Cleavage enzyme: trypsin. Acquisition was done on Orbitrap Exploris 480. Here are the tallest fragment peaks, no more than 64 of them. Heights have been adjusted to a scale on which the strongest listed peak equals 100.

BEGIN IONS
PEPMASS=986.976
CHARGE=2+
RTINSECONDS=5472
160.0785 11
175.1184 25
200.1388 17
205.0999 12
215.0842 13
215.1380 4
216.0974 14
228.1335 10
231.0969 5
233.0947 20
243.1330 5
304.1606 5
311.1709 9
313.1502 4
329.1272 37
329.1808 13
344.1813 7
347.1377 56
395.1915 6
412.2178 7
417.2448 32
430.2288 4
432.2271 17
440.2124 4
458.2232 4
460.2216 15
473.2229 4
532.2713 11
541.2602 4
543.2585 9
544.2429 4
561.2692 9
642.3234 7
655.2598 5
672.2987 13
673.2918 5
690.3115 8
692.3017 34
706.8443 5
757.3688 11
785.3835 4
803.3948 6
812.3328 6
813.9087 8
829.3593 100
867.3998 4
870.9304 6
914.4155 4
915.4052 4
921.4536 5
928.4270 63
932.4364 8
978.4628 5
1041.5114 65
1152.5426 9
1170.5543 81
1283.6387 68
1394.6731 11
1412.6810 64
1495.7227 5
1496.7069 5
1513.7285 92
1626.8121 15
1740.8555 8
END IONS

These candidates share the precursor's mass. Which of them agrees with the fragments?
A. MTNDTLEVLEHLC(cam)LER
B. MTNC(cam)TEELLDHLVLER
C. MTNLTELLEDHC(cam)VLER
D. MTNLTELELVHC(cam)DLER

D
In terms of matched b and y ions, the counts are 10 for A, 10 for B, 22 for C and 27 for D.

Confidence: 99%
Peak labels: y1+ (175.1184) | int NL-CO (200.1388) | a2+ (205.0999) | b2-H2O+ (215.0842) | int LT (215.1380) | int TN (216.0974) | int NL (228.1335) | int TE (231.0969) | b2+ (233.0947) | int EL (243.1330) | y2+ (304.1606) | int TNL-H2O (311.1709) | b3-H2O+ (329.1272) | int TNL (329.1808) | int LTE (344.1813) | b3+ (347.1377) | y3+ (417.2448) | int TNLT (430.2288) | a4+ (432.2271) | int NLTE (458.2232) | b4+ (460.2216) | int TELE (473.2229) | y4+ (532.2713) | b5-H2O+ (543.2585) | b5-NH3+ (544.2429) | b5+ (561.2692) | y10++ (642.3234) | b6-H2O+ (672.2987) | b6+ (690.3115) | y5+ (692.3017) | y11++ (706.8443) | y12++ (757.3688) | b7-H2O+ (785.3835) | b7+ (803.3948) | y6-NH3+ (812.3328) | y13++ (813.9087) | y6+ (829.3593) | y14++ (870.9304) | b8-NH3+ (915.4052) | y15++ (921.4536) | y7+ (928.4270) | b8+ (932.4364) | precursor-NH3++ (978.4628) | y8+ (1041.5114) | y9-H2O+ (1152.5426) | y9+ (1170.5543) | y10+ (1283.6387) | y11-H2O+ (1394.6731) | y11+ (1412.6810) | y12-H2O+ (1495.7227) | y12-NH3+ (1496.7069) | y12+ (1513.7285) | y13+ (1626.8121) | y14+ (1740.8555)